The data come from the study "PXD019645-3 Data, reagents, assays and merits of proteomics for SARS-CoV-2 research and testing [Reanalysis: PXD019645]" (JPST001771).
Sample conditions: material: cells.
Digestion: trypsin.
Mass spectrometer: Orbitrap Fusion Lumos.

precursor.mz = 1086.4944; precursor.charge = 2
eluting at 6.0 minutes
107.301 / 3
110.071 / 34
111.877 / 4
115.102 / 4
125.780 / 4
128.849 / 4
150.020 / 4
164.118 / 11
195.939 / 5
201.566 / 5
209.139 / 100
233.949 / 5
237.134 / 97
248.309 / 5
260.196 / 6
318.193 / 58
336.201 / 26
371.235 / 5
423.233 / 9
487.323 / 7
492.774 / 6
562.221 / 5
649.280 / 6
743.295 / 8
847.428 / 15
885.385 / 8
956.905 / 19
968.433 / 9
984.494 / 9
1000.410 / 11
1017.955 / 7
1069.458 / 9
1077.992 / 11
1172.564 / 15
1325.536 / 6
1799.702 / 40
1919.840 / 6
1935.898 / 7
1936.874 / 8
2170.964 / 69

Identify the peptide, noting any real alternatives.
HVVSC(cam)SSQDSTHC(cam)AENLLK
How sure: 99%
Other contenders: none

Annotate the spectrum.
imm(H) 110.071, a2 209.139, b2 237.134, y2 260.196, b3-H2O 318.193, b3 336.201, b4 423.233, y4 487.323, b13²⁺ 743.295, y7 847.428, b8 885.385, b17²⁺ 956.905, y17²⁺ 968.433, y8 984.494, b9 1000.410, y18²⁺ 1017.955, y10 1172.564, b12 1325.536, b16 1799.702

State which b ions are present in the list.
b2, b3, b4, b8, b9, b12, b13, b16 and b17.

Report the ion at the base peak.
That peak, m/z 209.139, is a2: the first 2 residues (HV), charge 1+, minus CO.

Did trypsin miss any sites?
None were missed.